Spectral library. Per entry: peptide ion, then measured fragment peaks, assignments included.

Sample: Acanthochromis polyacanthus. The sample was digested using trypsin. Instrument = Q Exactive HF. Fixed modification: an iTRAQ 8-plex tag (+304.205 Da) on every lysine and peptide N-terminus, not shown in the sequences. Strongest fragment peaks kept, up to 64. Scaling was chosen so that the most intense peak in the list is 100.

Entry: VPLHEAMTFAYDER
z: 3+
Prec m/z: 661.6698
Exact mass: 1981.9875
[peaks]
1) 102.055 = 1 [immonium E]
2) 104.053 = 2 [immonium M]
3) 110.072 = 100 [immonium H]
4) 112.087 = 1 [immonium R-NH3]
5) 136.076 = 4 [immonium Y]
6) 139.087 = 3
7) 141.102 = 3
8) 143.100 = 6
9) 145.110 = 5
10) 147.108 = 4
11) 149.116 = 2
12) 157.096 = 1
13) 161.110 = 3
14) 175.119 = 14 [y1+]
15) 183.149 = 1
16) 201.086 = 1 [int(EA)]
17) 201.184 = 9
18) 205.190 = 3
19) 219.193 = 4
20) 239.114 = 3 [int(HE-CO)]
21) 249.097 = 2 [int(HE-H2O)]
22) 267.109 = 8 [int(HE)]
23) 269.123 = 1
24) 287.137 = 2 [y2-NH3+]
25) 304.162 = 38 [y2+]
26) 304.222 = 1
27) 305.210 = 6 [cleaved tag]
28) 320.133 = 2 [int(HEA-H2O)]
29) 338.145 = 1 [int(HEA)]
30) 348.203 = 1 [int(PLH)]
31) 376.236 = 1 [b4++]
32) 376.283 = 3 [a1+]
33) 402.162 = 1 [y3-NH3+]
34) 403.277 = 4
35) 404.279 = 47 [b1+]
36) 418.291 = 1
37) 451.317 = 4
38) 476.278 = 1 [b6++]
39) 477.246 = 1 [int(PLHE)]
40) 501.331 = 4 [b2+]
41) 550.383 = 1
42) 582.248 = 3 [y4+]
43) 586.421 = 5 [a3+]
44) 614.310 = 1
45) 614.417 = 27 [b3+]
46) 626.396 = 1
47) 653.289 = 4 [y5+]
48) 800.355 = 5 [y6+]
49) 901.405 = 8 [y7+]
50) 1032.447 = 6 [y8+]
51) 1103.475 = 11 [y9+]
52) 1215.525 = 1
53) 1232.523 = 8 [y10+]
54) 1234.536 = 1
Conf.: 99%

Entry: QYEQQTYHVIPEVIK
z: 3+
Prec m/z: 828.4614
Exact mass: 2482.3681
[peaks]
1) 101.071 = 5 [immonium Q]
2) 102.055 = 4 [immonium E]
3) 110.072 = 100 [immonium H]
4) 136.076 = 27 [immonium Y]
5) 139.087 = 10
6) 141.093 = 4
7) 141.103 = 9
8) 143.100 = 17
9) 145.110 = 17
10) 147.108 = 14
11) 149.116 = 9
12) 157.097 = 6
13) 160.088 = 6
14) 161.111 = 14
15) 162.094 = 5
16) 163.098 = 5
17) 165.118 = 8
18) 166.101 = 6
19) 175.119 = 12
20) 199.108 = 4 [int(PE-CO)]
21) 201.183 = 47
22) 203.183 = 9
23) 205.190 = 15
24) 209.139 = 6 [int(HV-CO)]
25) 219.194 = 32
26) 221.194 = 6
27) 223.201 = 10
28) 227.103 = 9 [int(PE)]
29) 237.135 = 8 [int(HV)]
30) 273.134 = 5
31) 305.210 = 12 [cleaved tag]
32) 323.221 = 4
33) 326.171 = 9 [int(PEV)]
34) 332.206 = 6
35) 350.218 = 3 [int(HVI)]
36) 362.231 = 4
37) 416.261 = 7
38) 418.293 = 5
39) 433.269 = 17 [b1+]
40) 434.261 = 5
41) 439.256 = 3 [int(VIPE)]
42) 451.315 = 36 [y1+]
43) 558.293 = 4
44) 564.399 = 13 [y2+]
45) 585.358 = 4
46) 596.338 = 6 [b2+]
47) 663.471 = 7 [y3+]
48) 671.377 = 4
49) 677.833 = 5
50) 691.833 = 15 [b8++]
51) 725.375 = 7 [b3+]
52) 741.367 = 5 [b9++]
53) 792.508 = 3 [y4+]
54) 853.427 = 8 [b4+]
55) 889.565 = 49 [y5+]
56) 981.491 = 7 [b5+]
57) 1002.645 = 11 [y6+]
58) 1003.664 = 5
59) 1064.528 = 8 [b6-H2O+]
60) 1082.536 = 11 [b6+]
61) 1217.601 = 4 [a7+]
62) 1227.599 = 6 [b7-H2O+]
63) 1228.566 = 5 [b7-NH3+]
64) 1245.604 = 21 [b7+]
Conf.: 99%